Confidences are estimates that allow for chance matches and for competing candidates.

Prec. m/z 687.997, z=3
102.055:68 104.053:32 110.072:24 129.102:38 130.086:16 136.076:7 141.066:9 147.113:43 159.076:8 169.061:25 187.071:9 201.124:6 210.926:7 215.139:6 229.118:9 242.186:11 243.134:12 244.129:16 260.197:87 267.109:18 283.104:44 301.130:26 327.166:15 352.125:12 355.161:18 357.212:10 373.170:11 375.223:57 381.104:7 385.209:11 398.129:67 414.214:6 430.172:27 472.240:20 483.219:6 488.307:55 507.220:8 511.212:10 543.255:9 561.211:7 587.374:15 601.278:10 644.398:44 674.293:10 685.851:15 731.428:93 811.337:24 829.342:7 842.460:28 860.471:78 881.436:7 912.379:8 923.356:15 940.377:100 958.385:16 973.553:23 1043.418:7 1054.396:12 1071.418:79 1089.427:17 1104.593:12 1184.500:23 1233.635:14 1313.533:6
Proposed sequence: EGNDLYHEMIESGVIDLK
Estimated confidence: confident
Modified residues: none
Molecular formula: C89H140N22O32S
Calculated mass: 2060.9725 Da
Precursor neutral mass: 2060.969 Da
Stretches of unproven order: E1-G2, D4-Y6
Assigned peaks: 147.113 (y1); 260.197 (y2); 375.223 (y3); 488.307 (y4); 587.374 (y5); 644.398 (y6); 731.428 (y7); 860.471 (y8); 973.553 (y9); 1104.593 (y10); 1233.635 (y11); 685.851 (y12 2+); 881.436 (y15 2+); 187.071 (b2); 829.342 (b7); 958.385 (b8); 1089.427 (b9); 129.102 (y1-H2O); 130.086 (y1-NH3); 242.186 (y2-H2O); 357.212 (y3-H2O); 842.460 (y8-H2O); 169.061 (b2-H2O); 283.104 (b3-H2O); 398.129 (b4-H2O); 511.212 (b5-H2O); 811.337 (b7-H2O); 940.377 (b8-H2O); 1071.418 (b9-H2O); 1184.500 (b10-H2O); 1313.533 (b11-H2O); 102.055 (a1); 159.076 (a2); 201.124 (internal DL-CO); 215.139 (internal IE-CO); 229.118 (internal DL); 243.134 (internal IE); 244.129 (internal SGV); 267.109 (internal HE); 301.130 (internal YH); 373.170 (internal ESGV); 385.209 (internal GVID); 414.214 (internal LYH); 430.172 (internal YHE); 543.255 (internal LYHE); 561.211 (internal YHEM); 104.053 (imm. M); 110.072 (imm. H); 136.076 (imm. Y)

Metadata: Proteomic profiling of the invasive, bloom-forming jellyfish Phyllorhiza punctata across three tissues (oral arms, gonads, mantle) from aquarium-maintained adult specimens, integrated with transcriptome data to describe tissue-specific functions, venom components such as jellyfish toxins and phospholipase A2, and antimicrobial peptide candidates. One run per tissue. Conditions of this sample: organism: Phyllorhiza punctata; material: mantle; setting: aquarium-maintained adults. Digested with trypsin. These spectra were measured on Q Exactive HF.